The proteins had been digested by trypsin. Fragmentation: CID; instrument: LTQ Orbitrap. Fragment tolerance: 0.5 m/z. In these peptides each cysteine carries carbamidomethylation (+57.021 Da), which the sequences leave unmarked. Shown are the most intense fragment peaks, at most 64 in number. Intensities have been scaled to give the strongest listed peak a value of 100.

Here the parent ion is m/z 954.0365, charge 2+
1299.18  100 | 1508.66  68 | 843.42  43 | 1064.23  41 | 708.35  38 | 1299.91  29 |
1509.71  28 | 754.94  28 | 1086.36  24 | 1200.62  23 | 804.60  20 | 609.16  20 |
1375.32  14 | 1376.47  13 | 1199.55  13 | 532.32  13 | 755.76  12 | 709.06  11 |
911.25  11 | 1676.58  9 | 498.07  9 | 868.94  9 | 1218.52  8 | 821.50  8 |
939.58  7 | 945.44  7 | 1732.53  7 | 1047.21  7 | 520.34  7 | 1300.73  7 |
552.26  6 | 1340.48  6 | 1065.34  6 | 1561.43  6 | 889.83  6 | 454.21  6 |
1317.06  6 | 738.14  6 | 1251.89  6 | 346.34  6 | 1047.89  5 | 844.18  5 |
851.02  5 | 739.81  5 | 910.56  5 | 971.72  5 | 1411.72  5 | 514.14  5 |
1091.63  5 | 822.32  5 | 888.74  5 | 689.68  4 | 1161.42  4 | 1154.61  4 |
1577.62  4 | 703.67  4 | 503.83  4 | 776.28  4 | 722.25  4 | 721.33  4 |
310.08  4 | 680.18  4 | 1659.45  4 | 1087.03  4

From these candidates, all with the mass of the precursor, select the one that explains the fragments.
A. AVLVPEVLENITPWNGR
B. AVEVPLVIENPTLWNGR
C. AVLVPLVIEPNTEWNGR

(B)
b and y ions that find a matching peak: 14 for A, 19 for B and 6 for C.

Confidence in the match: strong
Annotation: 1508.66 -> y13, 843.42 -> y7, 1064.23 -> b10, 708.35 -> b7, 1509.71 -> y13 M+1, 754.94 -> y13²⁺, 1086.36 -> y9, 804.60 -> y14²⁺, 609.16 -> b6, 1199.55 -> y10, 532.32 -> y4, 868.94 -> y15²⁺, 821.50 -> b8, 939.58 -> y8-H2O, 1065.34 -> b10 M+1, 346.34 -> y3, 1411.72 -> y12, 514.14 -> y4-H2O, 822.32 -> b8 M+1, 1161.42 -> b11